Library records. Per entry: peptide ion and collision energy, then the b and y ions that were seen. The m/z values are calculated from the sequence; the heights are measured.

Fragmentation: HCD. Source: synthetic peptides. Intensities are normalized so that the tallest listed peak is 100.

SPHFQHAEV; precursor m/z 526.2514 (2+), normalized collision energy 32
118.0863 11 y1
185.0921 23 b2
247.1288 8 y2
318.1660 6 y3
322.1510 22 b3
365.6796 1 y6^2
367.6721 76 b6^2
403.1906 50 b7^2
434.2090 100 y7^2
455.2249 27 y4
467.7119 41 b8^2
469.2194 7 b4
482.7354 19 y8^2
583.2834 7 y5
597.2780 19 b5
730.3519 27 y6
734.3369 17 b6
805.3740 10 b7
867.4108 27 y7
934.4166 3 b8
964.4636 1 y8

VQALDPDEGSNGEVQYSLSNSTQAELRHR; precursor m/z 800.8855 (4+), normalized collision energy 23
175.1190 3 y1
228.1343 47 b2
299.1714 28 b3
412.2554 18 b4
527.2824 59 b5
549.2941 6 y9^2
554.6166 3 y14^3
597.3029 9 y15^3
606.3156 10 y10^2
624.3351 3 b6
630.3256 8 y16^3
649.8316 33 y11^2
692.3470 5 y18^3
706.3737 21 y12^2
730.3613 3 y19^3
739.3621 8 b7
749.8896 74 y13^2
778.3792 7 y21^3
831.4213 92 y14^2
868.4047 15 b8
892.0865 26 y24^3
895.4506 100 y15^2
925.4261 12 b9
930.4289 10 y25^3
944.9849 54 y16^2
991.8026 4 y27^3
1009.5061 7 y17^2
1012.4582 8 b10
1038.0168 18 y18^2
1095.0383 13 y19^2
1126.5011 5 b11
1167.0651 4 y21^2
1312.5652 14 b13
1411.6335 5 b14

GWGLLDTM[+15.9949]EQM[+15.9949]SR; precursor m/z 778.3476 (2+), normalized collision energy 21
175.1190 7 y1
244.1080 22 b2
262.1510 13 y2
301.1295 56 b3
409.1864 15 y3
414.2136 50 b4
457.6890 2 y7^2
515.2025 1 y8^2
527.2977 44 b5
537.2449 17 y4
571.7444 17 y9^2
628.2865 23 y10^2
642.3246 18 b6
656.7972 75 y11^2
666.2875 21 y5
743.3723 9 b7
749.8369 6 y12^2
813.3229 20 y6
890.4077 5 b8
914.3706 40 y7
1019.4503 5 b9
1029.3976 100 y8
1142.4817 74 y9
1147.5088 4 b10
1255.5657 4 y10
1294.5442 5 b11
1312.5872 16 y11
1381.5763 2 b12

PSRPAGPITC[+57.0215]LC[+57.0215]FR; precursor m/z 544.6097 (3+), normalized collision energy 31
175.1190 6 y1
185.0921 1 b2
241.6126 1 y3^2
283.6559 11 b6^2
298.1547 2 y4^2
322.1874 7 y2
332.1823 83 b7^2
341.1932 6 b3
378.1700 10 y5^2
388.7243 16 b8^2
428.6938 7 y6^2
438.2459 1 b4
439.2481 10 b9^2
482.2180 37 y3
509.2831 5 b5
519.2635 5 b10^2
533.7623 2 y8^2
566.3045 96 b6
595.3021 47 y4
646.3179 2 y11^2
663.3573 1 b7
724.3685 2 y12^2
755.3327 65 y5
767.8845 23 y13^2
776.4413 29 b8
856.3804 100 y6
877.4890 7 b9
969.4645 13 y7
1037.5197 2 b10

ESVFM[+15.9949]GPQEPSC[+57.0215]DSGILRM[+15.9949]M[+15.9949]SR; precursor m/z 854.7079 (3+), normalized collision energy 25
175.1190 5 y1
217.0819 5 b2
316.1503 12 b3
541.7759 6 y9^2
610.2542 8 b5
771.3471 67 y13^2
835.8684 11 y14^2
892.3869 7 b8
948.4241 50 y16^2
976.9348 100 y17^2
1050.4525 34 y18^2
1123.9867 16 y19^2

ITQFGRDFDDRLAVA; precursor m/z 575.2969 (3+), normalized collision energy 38
189.1234 10 y2
215.1390 15 b2
529.3456 25 y5
589.3016 3 y10^2
617.8124 20 y11^2
644.3726 47 y6
676.3231 8 b11^2
691.3466 51 y12^2
732.8651 3 b12^2
755.3759 62 y13^2
759.3995 5 y7
768.3837 7 b13^2
805.8997 100 y14^2
906.4680 10 y8
1021.4949 7 y9

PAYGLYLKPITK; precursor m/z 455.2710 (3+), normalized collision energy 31
147.1128 31 y1
169.0972 41 b2
229.6523 10 y4^2
248.1605 41 y2
293.6998 3 y5^2
332.1605 11 b3
361.2445 4 y3
389.1819 22 b4
431.7735 16 y7^2
458.2973 100 y4
488.3155 11 y8^2
502.2660 42 b5
516.8262 32 y9^2
558.8262 4 b10^2
586.3923 37 y5
598.3579 47 y10^2
633.8765 51 y11^2
665.3293 30 b6
699.4763 35 y6
778.4134 7 b7
862.5397 34 y7
975.6237 4 y8
1032.6451 15 y9

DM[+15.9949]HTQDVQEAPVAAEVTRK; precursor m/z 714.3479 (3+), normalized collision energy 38
147.1128 2 y1
352.2085 2 y6^2
372.6345 8 b6^2
387.7271 4 y7^2
400.1285 6 b3
404.2616 4 y3
422.1687 8 b7^2
485.7876 11 y9^2
486.1980 6 b8^2
501.1762 10 b4
503.3300 13 y4
550.7193 9 b9^2
629.2348 10 b5
632.3726 16 y5
703.4097 31 y6
744.2617 40 b6
774.4468 69 y7
843.3301 35 b7
873.5153 28 y8
970.5680 100 y9
971.3887 13 b8
1041.6051 11 y10
1100.4313 7 b9
1170.6477 7 y11
1171.4684 5 b10

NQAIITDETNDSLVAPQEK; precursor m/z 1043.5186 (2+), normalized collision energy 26
147.1128 1 y1
243.1088 39 b2
276.1554 4 y2
314.1459 63 b3
404.2140 1 y3
427.2299 59 b4
501.2667 100 y4
540.3140 21 b5
572.3038 68 y5
641.3617 6 b6
671.3723 14 y6
756.3887 5 b7
784.4564 3 y7
871.4883 6 y8
885.4312 6 b8
986.4971 7 y18^2
986.5153 7 y9
1100.5582 10 y10
1201.6060 12 y11
1215.5488 1 b11
1302.5808 1 b12
1330.6486 11 y12
1415.6649 3 b13
1445.6754 12 y13
1514.7333 9 b14
1546.7231 31 y14
1585.7704 7 b15
1659.8071 17 y15
1772.8912 3 y16
1843.9283 1 y17

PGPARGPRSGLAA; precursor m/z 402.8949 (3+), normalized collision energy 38
155.0815 24 b2
161.0921 24 y2
240.1399 1 b5^2
252.1343 1 b3
274.1761 1 y3
317.1770 1 b7^2
323.1714 1 b4
395.2275 5 b8^2
438.7436 4 b9^2
442.7567 3 y9^2
467.2543 40 b10^2
478.2752 4 y10^2
479.2725 3 b5
523.7963 20 b11^2
526.8016 32 y11^2
536.2939 2 b6
555.3123 100 y12^2
559.3149 2 b12^2
574.3307 1 y6
671.3835 5 y7
728.4050 15 y8
933.5013 5 b10
1046.5853 1 b11

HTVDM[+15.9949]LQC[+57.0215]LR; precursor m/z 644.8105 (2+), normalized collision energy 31
175.1190 29 y1
239.1139 100 b2
338.1823 11 b3
448.2337 16 y3
453.2092 19 b4
576.2810 18 y9^2
576.2922 18 y4
689.3763 9 y5
836.4117 15 y6
951.4387 31 y7
1050.5071 68 y8
1151.5547 47 y9

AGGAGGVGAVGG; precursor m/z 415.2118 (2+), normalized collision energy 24
129.0659 6 b2
133.0608 100 y2
186.0873 8 b3
232.1292 25 y3
257.1244 4 b4
360.1878 8 y5
371.1674 7 b6
470.2358 14 b7
527.2573 15 b8
573.2991 5 y8
598.2944 56 b9
697.3628 27 b10

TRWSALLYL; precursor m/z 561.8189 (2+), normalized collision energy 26
132.1019 8 y1
258.1561 1 b2
295.1652 41 y2
358.1979 3 b6^2
408.2493 2 y3
414.7400 8 b7^2
444.2354 1 b3
496.2716 4 b8^2
521.3334 1 y4
531.2674 1 b4
602.3045 4 b5
715.3886 28 b6
828.4727 100 b7
865.4818 1 y7
991.5359 20 b8

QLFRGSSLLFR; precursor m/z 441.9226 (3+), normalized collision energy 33
175.1190 41 y1
218.1394 3 y3^2
242.1499 1 b2
273.1634 3 b4^2
274.6814 1 y4^2
322.1874 55 y2
345.1901 1 b6^2
435.2714 100 y3
468.2747 14 y8^2
541.8089 95 y9^2
548.3555 25 y4
598.3510 38 y10^2
635.3875 18 y5
689.3729 1 b6
722.4196 3 y6
776.4050 2 b7
779.4410 13 y7
889.4890 1 b8